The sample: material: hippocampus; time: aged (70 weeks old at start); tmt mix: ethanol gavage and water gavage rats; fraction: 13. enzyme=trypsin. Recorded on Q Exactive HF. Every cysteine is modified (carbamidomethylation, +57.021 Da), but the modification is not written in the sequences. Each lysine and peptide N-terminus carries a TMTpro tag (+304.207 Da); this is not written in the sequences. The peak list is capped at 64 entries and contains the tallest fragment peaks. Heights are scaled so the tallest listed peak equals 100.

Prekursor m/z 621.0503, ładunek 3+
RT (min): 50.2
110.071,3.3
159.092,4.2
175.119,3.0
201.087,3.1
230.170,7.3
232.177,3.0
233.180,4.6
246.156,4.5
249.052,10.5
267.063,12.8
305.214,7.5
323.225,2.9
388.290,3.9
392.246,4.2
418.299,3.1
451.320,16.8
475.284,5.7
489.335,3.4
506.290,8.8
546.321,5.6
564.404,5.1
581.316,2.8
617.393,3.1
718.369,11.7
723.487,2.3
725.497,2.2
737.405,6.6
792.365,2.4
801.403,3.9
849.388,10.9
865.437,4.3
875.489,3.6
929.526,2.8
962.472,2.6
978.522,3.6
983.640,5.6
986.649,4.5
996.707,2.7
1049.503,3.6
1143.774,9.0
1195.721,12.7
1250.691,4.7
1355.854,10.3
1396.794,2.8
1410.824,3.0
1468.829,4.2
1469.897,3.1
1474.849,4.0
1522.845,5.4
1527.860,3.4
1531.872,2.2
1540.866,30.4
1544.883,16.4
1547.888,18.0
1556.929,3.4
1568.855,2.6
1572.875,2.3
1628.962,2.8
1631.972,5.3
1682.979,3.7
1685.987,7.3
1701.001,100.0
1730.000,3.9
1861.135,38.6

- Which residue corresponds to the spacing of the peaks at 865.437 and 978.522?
  A residue mass of 113.084, that of leucine or isoleucine (L/I), matches the observed gap of 113.085.

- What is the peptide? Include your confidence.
  SNPDFLKK
Estimated confidence: almost certain

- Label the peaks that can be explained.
  305.214,intact tag
392.246,b1
451.320,y1
506.290,b2
718.369,b4
865.437,b5
978.522,b6
996.707,y3
1143.774,y4
1355.854,y6
1410.824,b7
1469.897,y7
1861.135,precursor

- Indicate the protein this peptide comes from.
  Myosin phosphatase Rho-interacting protein (Mprip, Q9ERE6), residues 997 to 1004.

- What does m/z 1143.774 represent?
  The ion observed at m/z 1143.774 is y4. It represents the last 4 residues (FLKK), charge 1+.